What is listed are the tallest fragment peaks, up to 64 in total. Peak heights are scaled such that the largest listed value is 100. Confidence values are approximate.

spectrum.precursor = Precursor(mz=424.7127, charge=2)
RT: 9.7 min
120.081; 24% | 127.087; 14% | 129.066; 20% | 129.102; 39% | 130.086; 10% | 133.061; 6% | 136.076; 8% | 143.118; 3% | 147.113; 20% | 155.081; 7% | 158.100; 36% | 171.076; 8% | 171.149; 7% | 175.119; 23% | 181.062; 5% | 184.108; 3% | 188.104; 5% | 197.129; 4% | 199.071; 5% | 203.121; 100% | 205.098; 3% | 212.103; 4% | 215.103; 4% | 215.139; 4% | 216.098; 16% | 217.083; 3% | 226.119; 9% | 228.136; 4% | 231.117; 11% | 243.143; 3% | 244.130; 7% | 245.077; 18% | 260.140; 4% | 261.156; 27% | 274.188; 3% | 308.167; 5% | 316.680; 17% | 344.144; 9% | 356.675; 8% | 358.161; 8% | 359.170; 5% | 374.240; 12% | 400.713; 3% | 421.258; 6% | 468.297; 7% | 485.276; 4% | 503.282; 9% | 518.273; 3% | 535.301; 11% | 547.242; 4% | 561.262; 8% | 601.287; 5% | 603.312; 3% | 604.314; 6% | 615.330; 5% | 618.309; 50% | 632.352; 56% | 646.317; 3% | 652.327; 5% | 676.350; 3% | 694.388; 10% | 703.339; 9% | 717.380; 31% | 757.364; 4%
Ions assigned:
mz,ion
147.11,y1 +K
261.16,y2 +N
374.24,y3 +L
503.28,y4 +E
618.31,y5 +D
717.38,y6 +V
231.12,b2 +MV
129.10,y1-H2O
130.09,y1-NH3
243.14,y2-H2O
244.13,y2-NH3
485.28,y4-H2O
601.29,y5-NH3
203.12,a2
344.14,VDE internal
358.16,DEL internal
Putative peptide: MVDELNK
Confidence in the match: very high
Also possible: none close
Explained intensity: 44%; Bond coverage: 6 of 6; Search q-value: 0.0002; Observed mass: 847.411 Da; Residues whose order the peaks leave open: none

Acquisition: The sample: strain: H9c2. Proteins were digested with trypsin. Dissociation method: HCD.